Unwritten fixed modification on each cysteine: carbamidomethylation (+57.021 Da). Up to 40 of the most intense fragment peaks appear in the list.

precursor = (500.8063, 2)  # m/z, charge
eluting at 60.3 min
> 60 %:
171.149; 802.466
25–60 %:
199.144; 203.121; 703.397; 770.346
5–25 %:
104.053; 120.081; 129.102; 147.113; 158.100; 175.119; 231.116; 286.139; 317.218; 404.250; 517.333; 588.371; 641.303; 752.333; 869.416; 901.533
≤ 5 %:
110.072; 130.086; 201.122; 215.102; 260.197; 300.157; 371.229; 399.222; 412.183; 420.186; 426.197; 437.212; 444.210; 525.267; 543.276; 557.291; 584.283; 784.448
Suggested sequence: VVVDALSGLK [near certain]
PTMs: none
Formula: C45H81N11O14
Calculated mass: 999.5964 Da
Precursor error: +1.6 ppm
Explained intensity: 63%
Cleavages seen: 9 of 9
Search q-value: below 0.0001
Source protein: Creatine kinase U-type, mitochondrial (CKMT1A, P12532)
Residues: 190-199
Residues whose order the peaks leave open: none
Annotation:
  171.149 a2
  802.466 y8
  199.144 b2
  703.397 y7
  588.371 y6
  404.250 y4
  317.218 y3
  901.533 y9
  286.139 internal VDA
  517.333 y5
  147.113 y1
  129.102 y1-H2O
  215.102 internal VD
  130.086 y1-NH3
  201.122 internal LS
  399.222 internal VDAL
  784.448 y8-H2O
  260.197 y2
  371.229 internal LSGL
  300.157 internal DAL

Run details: The sample was taken from Homo sapiens. The sample was digested using trypsin. Fragmentation by HCD; spectra measured on Q Exactive Plus.